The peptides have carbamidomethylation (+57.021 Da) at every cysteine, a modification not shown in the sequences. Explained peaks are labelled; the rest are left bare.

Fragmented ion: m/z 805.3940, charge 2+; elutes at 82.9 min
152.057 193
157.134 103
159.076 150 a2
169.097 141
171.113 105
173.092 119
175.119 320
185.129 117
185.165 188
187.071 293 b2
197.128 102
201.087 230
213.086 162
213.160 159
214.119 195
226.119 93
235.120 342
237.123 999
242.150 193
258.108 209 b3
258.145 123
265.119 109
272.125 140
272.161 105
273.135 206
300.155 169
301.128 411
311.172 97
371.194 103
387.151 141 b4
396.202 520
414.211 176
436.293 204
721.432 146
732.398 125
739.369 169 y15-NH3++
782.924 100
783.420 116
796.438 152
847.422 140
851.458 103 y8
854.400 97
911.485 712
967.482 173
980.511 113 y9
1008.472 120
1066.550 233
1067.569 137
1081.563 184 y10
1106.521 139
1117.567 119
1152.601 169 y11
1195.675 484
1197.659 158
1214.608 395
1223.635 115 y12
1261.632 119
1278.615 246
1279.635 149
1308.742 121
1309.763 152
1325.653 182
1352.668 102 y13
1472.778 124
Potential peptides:
1) DAAEAATEAGFSVDKK, 90%
Monoisotopic mass: 1608.7631 Da | Error: +6.4 ppm | Explained intensity: 14% | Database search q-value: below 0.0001 | Precursor neutral mass: 1608.773 Da

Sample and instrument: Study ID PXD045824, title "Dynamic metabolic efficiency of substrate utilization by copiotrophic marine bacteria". Species in the dataset: Alteromonas macleodii and Ruegeria pomeroyi DSS-3. Sample details: strain: DSS-3; material: cells; medium: glucose + acetate. Cleaved with trypsin. Instrument: Orbitrap Fusion.